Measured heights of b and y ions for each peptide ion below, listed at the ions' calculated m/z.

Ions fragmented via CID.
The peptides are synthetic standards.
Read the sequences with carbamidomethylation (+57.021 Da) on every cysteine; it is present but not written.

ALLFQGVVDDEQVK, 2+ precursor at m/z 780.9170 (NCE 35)
	246.181[10] y2
	298.213[112] b3
	374.240[38] y3
	445.281[98] b4
	466.240[25] y8^2
	494.751[1] y9^2
	503.282[111] y4
	558.780[43] y10^2
	573.340[233] b5
	618.309[179] y5
	630.361[74] b6
	632.314[326] y11^2
	688.856[301] y12^2
	729.429[380] b7
	733.336[624] y6
	745.398[30] y13^2
	828.498[246] b8
	832.405[949] y7
	931.473[200] y8
	943.525[98] b9
	988.495[1000] y9
	1058.552[67] b10
	1116.553[341] y10
	1187.594[56] b11
	1263.622[236] y11
	1315.653[60] b12
	1376.706[39] y12
	1414.721[199] b13

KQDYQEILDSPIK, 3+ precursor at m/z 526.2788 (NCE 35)
	186.598[10] b3^2
	257.161[9] b2
	260.197[12] y2
	268.129[5] b4^2
	280.158[7] y5^2
	332.158[81] b5^2
	336.700[109] y6^2
	357.250[56] y3
	372.188[17] b3
	393.242[134] y7^2
	396.680[159] b6^2
	444.282[232] y4
	453.222[546] b7^2
	457.763[48] y8^2
	509.764[507] b8^2
	535.251[42] b4
	559.309[638] y5
	567.277[133] b9^2
	603.324[37] y10^2
	610.793[29] b10^2
	659.320[61] b11^2
	663.310[79] b5
	672.393[1000] y6
	715.862[123] b12^2
	724.867[15] y12^2
	785.477[112] y7
	792.352[435] b6
	905.436[156] b7
	914.519[52] y8

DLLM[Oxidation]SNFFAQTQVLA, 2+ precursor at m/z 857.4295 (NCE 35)
	302.207[69] y3
	342.202[142] b3
	430.266[107] y4
	489.238[232] b4
	531.314[403] y5
	576.270[151] b5
	659.372[457] y6
	690.313[364] b6
	730.409[925] y7
	837.381[1000] b7
	877.478[614] y8
	984.450[952] b8
	1024.546[454] y9
	1055.487[643] b9
	1138.589[122] y10
	1183.545[983] b10
	1225.621[212] y11
	1284.593[254] b11
	1372.657[172] y12
	1412.651[343] b12
	1485.741[5] y13
	1511.720[544] b13
	1624.804[2] b14

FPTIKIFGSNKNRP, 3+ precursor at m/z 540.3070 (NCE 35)
	245.128[76] b2
	257.658[9] y4^2
	272.172[18] y2
	294.181[14] b5^2
	346.176[31] b3
	358.196[22] y6^2
	386.215[114] y3
	386.707[114] y7^2
	424.257[266] b7^2
	459.260[401] b4
	460.241[110] y8^2
	496.284[177] b9^2
	514.310[116] y4
	516.783[100] y9^2
	553.306[9] b10^2
	580.830[300] y10^2
	587.355[15] b5
	617.353[27] b11^2
	628.353[47] y5
	637.372[363] y11^2
	687.896[1000] y12^2
	700.439[22] b6
	715.385[36] y6
	736.423[400] y13^2
	752.425[116] b13^2
	772.406[34] y7
	847.508[16] b7
	904.529[8] b8
	919.474[34] y8
	991.561[7] b9
	1032.558[11] y9